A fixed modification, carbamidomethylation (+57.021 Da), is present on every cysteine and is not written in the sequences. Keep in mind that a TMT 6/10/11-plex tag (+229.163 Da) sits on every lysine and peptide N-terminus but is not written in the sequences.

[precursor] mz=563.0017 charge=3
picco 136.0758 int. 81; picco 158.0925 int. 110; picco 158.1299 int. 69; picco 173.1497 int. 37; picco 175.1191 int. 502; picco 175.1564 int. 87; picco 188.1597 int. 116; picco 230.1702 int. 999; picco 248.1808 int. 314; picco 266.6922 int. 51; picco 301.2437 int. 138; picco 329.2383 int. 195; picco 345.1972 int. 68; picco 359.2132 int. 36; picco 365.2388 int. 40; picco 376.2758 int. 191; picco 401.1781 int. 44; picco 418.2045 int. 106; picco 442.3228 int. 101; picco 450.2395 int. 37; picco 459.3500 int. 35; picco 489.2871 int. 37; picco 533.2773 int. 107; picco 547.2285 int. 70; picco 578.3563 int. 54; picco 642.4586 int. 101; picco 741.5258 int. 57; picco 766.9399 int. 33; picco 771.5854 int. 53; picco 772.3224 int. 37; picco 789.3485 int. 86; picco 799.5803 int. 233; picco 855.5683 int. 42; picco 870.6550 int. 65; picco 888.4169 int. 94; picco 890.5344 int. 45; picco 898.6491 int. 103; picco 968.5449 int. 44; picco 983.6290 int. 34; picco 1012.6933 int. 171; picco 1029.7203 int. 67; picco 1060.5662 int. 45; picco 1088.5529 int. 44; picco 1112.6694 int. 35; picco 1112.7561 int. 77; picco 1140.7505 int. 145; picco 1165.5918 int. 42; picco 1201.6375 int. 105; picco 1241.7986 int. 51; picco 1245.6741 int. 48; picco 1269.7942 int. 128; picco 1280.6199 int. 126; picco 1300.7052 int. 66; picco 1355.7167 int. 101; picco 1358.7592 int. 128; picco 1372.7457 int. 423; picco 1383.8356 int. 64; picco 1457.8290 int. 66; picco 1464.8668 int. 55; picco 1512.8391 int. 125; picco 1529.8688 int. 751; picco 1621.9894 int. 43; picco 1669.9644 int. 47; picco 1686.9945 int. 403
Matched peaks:
158.0925  y1-NH3
175.1191  y1
230.1702  whole tag
301.2437  a1
329.2383  b1
401.1781  y3-NH3
418.2045  y3
442.3228  b2
771.5854  a3
772.3224  y6-NH3
789.3485  y6
799.5803  b3
870.6550  a4
888.4169  y7
898.6491  b4
1012.6933  b5
1112.7561  a6
1140.7505  b6
1241.7986  a7
1245.6741  y8
1269.7942  b7
1358.7592  y9
1383.8356  b8
1686.9945  precursor
Suggested sequence: VLKVNQENER
How sure: firm
Theoretical neutral mass: 1685.9830 Da; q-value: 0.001; Measured neutral mass: 1685.983 Da

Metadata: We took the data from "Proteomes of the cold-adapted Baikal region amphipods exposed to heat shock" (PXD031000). Experimental condition: organism: Eulimnogammarus verrucosus; material: whole body; mixed conditions: heat shock (24.6 °C, 24 h), control 6 °C before and after exposition, pooled reference. Digestion was done with trypsin. The mass spectrometer was Q Exactive. The software merged each recognised isotope cluster into one peak at charge 1.